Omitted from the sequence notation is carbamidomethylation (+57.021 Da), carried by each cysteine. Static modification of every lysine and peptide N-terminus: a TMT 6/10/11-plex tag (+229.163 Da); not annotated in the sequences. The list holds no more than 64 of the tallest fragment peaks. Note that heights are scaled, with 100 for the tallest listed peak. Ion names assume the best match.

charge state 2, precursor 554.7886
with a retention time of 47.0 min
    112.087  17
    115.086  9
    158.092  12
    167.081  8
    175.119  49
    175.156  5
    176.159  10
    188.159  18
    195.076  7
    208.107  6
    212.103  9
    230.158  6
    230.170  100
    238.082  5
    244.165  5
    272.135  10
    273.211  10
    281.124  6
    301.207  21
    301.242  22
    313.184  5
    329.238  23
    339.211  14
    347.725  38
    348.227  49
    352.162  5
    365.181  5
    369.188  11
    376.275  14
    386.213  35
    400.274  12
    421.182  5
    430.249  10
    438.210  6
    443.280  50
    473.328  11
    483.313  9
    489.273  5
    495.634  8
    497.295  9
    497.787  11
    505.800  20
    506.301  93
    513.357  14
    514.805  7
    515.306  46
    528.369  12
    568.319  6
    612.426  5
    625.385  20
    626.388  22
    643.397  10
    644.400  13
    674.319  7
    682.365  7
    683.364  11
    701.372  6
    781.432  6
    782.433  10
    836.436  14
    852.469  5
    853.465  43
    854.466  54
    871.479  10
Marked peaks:
y1 +R: 175.119
y3 +PN: 386.213
b1 +V: 329.238
b2 +N: 443.280
y1-17: 158.092
y2-17: 272.135
y3-17: 369.188
y5-98: 568.319
y6-98: 682.365
b4-98: 625.385
a1: 301.242
a3: 528.369
precursor-98^2: 505.800
imm. R-17: 112.087
whole tag: 230.170
Proposed peptide: VNLS(+79.97)PNR
Estimated confidence: 0.90
PTMs: phosphorylation on S4
Intensity explained: 36%
Backbone bonds with an ion: 4 of 6
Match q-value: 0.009
Protein match: Insulin receptor substrate 1 (IRS1, P35568)
Protein's organism: Homo sapiens

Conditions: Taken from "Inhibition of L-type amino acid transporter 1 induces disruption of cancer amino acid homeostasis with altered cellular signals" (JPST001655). Sampled organism(s): Homo sapiens. Experimental condition: material: biliary tract cancer cells; strain: KKU-055; time: 30 min; extract: Fe(III)-IMAC phosphopeptide enrichment. Digest: trypsin. Recorded on Q Exactive.